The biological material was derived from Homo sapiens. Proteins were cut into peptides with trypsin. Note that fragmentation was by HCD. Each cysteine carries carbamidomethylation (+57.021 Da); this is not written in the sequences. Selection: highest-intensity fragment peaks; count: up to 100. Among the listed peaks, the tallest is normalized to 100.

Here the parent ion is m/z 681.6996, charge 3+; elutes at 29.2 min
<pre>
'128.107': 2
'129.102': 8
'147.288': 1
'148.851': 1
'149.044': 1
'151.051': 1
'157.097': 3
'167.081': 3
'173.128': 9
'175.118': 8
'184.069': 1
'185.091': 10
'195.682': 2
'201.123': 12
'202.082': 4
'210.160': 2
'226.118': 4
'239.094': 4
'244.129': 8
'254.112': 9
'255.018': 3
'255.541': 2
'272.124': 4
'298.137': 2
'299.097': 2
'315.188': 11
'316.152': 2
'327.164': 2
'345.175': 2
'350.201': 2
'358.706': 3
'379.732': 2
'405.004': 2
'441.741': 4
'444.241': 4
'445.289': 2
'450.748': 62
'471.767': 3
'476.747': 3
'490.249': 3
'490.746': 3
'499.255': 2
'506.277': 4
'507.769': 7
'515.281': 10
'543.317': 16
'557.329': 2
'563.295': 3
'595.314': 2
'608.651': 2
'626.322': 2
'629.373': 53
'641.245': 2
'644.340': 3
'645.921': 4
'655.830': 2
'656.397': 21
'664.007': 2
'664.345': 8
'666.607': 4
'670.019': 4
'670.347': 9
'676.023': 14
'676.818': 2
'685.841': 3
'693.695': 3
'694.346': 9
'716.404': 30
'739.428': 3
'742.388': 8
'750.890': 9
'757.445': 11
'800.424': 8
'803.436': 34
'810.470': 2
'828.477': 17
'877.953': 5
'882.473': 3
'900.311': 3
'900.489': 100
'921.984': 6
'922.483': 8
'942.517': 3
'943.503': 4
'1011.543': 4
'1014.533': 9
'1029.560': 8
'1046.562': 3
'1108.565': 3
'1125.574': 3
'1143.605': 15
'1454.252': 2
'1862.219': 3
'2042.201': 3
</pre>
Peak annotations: y1 (175.12); y4 (445.29); y6 (629.37); y6++ (315.19); y7 (716.40); y7++ (358.71); y8 (803.44); y9 (900.49); y9++ (450.75); y10 (1014.53); y10++ (507.77); y14++ (694.35); y15++ (750.89); y16++ (800.42); y18++ (921.98); b2 (201.12); b3 (316.15); b4 (444.24); b5 (543.32); b6 (656.40); b7 (757.45); b8 (828.48); b9 (942.52); b9++ (471.77); b10 (1029.56); b10++ (515.28); b11 (1143.61); b13++ (664.35); y9-H2O (882.47); y9-H2O++ (441.74); y10-NH3++ (499.26); y14-NH3++ (685.84); b3-H2O (298.14); b7-H2O (739.43); b8-H2O (810.47); b10-H2O (1011.54); b10-H2O++ (506.28); b11-H2O++ (563.30); b13-NH3++ (655.83); a2 (173.13); precursor-NH3+++ (676.02); PS-CO internal (157.10); PS-H2O internal (167.08); PS internal (185.09); NS internal (202.08); DK internal (244.13); PSS-H2O internal (254.11); PSS internal (272.12); PSAA internal (327.16); TDK internal (345.18); y18++ isotope (922.48)
Interpretation: VTDKVLTANSNPSSPSAAKR
Confidence in the match: 99%
Mods: none | Chemical formula: C85H147N27O31 | Theoretical neutral mass: 2042.0756 Da | Precursor error: +0.7 ppm | Bonds covered: 15 of 19 | Organism: Homo sapiens | Residues whose order the peaks leave open: V1-T2, P15-S16, A17-K19